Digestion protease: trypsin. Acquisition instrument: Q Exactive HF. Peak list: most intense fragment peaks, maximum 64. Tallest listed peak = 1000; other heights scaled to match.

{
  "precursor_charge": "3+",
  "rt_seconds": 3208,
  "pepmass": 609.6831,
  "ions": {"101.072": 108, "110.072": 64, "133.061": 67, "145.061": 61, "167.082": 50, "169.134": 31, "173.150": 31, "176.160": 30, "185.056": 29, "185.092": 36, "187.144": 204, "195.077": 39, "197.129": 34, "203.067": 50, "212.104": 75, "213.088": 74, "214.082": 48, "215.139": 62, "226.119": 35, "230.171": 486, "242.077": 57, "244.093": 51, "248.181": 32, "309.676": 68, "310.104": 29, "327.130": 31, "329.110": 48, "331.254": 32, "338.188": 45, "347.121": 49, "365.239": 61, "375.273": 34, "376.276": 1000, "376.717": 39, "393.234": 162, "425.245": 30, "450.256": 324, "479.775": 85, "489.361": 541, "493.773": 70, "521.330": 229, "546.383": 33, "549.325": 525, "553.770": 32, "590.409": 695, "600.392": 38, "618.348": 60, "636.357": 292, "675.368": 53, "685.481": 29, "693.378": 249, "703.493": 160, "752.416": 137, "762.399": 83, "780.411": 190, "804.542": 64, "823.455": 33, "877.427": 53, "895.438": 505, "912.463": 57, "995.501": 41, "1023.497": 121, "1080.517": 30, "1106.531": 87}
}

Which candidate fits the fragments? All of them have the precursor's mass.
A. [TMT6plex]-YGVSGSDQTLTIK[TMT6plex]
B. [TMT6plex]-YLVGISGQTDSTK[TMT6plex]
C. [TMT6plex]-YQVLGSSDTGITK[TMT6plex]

The peptide is [TMT6plex]-YGVSGSDQTLTIK[TMT6plex] (A). Matched b and y ions stand at 13 for A, 2 for B and 3 for C.

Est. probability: 99%
Annotation: y1 at 376.276 | y2 at 489.361 | y3 at 590.409 | y4 at 703.493 | y5 at 804.542 | b1 at 393.234 | b2 at 450.256 | b3 at 549.325 | b4 at 636.357 | b5 at 693.378 | b6 at 780.411 | b7 at 895.438 | b8 at 1023.497 | y4-H2O at 685.481 | b4-H2O at 618.348 | b5-H2O at 675.368 | b6-H2O at 762.399 | b7-H2O at 877.427 | b9-H2O at 1106.531 | a1 at 365.239 | a3 at 521.330 | a6 at 752.416 | a8 at 995.501 | SG internal at 145.061 | SD-H2O internal at 185.056 | TL-CO internal at 187.144 | TL-H2O internal at 197.129 | SD internal at 203.067 | TL internal at 215.139 | DQ internal at 244.093 | SGSD internal at 347.121 | Imm-Q at 101.072 | intact tag at 230.171